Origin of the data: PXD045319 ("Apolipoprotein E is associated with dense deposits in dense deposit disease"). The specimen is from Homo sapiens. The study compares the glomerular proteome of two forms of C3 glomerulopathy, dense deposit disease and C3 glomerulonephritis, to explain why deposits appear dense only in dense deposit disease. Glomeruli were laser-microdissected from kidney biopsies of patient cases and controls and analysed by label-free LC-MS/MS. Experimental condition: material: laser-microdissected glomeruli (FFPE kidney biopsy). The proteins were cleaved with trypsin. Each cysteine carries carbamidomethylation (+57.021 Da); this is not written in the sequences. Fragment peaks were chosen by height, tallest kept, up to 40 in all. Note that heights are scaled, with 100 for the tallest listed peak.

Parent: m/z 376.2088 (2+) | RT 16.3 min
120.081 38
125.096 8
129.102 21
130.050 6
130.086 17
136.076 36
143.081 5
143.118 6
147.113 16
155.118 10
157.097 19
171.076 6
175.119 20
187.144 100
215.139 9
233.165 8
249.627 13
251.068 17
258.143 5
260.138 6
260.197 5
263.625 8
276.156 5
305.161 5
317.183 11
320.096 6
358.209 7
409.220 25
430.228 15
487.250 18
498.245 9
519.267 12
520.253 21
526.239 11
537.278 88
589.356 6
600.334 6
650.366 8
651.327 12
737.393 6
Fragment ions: y1-H2O at 129.10, y1-NH3 at 130.09, y1 at 147.11, y2-H2O at 258.14, y2 at 276.16, y4 at 430.23
Candidate: LHAPGEK
Probability: 70%
Competing matches: TLGAFSR (confidence 5%)
The fragments do not clearly separate these candidates.